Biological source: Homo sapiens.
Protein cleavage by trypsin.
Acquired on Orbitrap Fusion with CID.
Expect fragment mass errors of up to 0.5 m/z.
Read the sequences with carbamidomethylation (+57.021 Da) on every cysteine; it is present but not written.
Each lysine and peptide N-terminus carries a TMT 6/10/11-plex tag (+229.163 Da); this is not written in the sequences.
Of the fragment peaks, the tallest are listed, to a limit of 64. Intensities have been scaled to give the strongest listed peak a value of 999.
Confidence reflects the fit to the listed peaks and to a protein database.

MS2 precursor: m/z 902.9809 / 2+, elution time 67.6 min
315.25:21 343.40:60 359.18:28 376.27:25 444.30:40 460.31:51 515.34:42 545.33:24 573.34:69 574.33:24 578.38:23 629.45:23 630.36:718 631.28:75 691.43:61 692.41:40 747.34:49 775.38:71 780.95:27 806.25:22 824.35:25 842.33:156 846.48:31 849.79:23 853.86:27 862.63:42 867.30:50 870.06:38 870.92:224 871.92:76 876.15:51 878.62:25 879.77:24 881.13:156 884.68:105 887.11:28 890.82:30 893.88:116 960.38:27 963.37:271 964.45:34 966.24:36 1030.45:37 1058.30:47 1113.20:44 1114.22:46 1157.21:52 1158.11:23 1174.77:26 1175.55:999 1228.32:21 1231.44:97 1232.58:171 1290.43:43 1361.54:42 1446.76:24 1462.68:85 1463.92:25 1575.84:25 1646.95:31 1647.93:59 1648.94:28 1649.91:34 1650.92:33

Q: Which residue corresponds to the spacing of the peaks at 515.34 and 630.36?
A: Subtraction gives 115.02, which matches the residue mass of aspartate (D) (115.03).

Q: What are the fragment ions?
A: 747.34: y7, 963.37: y9 +SE, 1175.55: y11 +PD, 1290.43: y12 +D, 1361.54: y13 +A, 1462.68: y14 +T, 444.30: b2 +LT, 515.34: b3 +A, 630.36: b4 +D, 842.33: b6 +PD, 1058.30: b8 +SE, 824.35: b6-18, 315.25: a1, 1030.45: a8, 893.88: prec-18^2, 964.45: y9 isotope

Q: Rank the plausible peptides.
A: LTADPDSEVATTSLR [99%]

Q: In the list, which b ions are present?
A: b2, b3, b4, b6 and b8.

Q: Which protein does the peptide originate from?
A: E3 SUMO-protein ligase PIAS3 (PIAS3, Q9Y6X2), residues 308 to 322.

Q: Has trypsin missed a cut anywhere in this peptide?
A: Zero.